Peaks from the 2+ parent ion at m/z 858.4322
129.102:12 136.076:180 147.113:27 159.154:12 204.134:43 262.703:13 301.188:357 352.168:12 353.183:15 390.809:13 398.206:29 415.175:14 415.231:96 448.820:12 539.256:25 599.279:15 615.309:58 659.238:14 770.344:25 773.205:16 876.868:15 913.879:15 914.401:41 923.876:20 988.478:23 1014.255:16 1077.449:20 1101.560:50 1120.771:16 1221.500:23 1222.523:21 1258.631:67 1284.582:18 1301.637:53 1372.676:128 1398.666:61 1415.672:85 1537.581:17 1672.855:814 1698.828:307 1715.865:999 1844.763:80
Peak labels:
m/z 1715.87: prec
m/z 301.19: y3
m/z 415.23: y4
m/z 1415.67: b12
m/z 1398.67: b12-NH3
m/z 615.31: y6
m/z 1301.64: b11
m/z 1101.56: b9
m/z 204.13: y2
m/z 398.21: y4-NH3
m/z 147.11: y1
m/z 988.48: b8
m/z 129.10: y1-H2O
Match: SRDK(carb)TEEVIAENPGK
Certainty: speculative, 35%
Not ruled out: n/a

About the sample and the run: Species sampled: Enterobacter cloacae. The sample: strain: ATCC 23355; material: cell lysate; extract: streptavidin enrichment of click-labelled proteins. Protease: trypsin. These spectra were measured on Q Exactive Plus. The software merged each recognised isotope cluster into one peak at charge 1.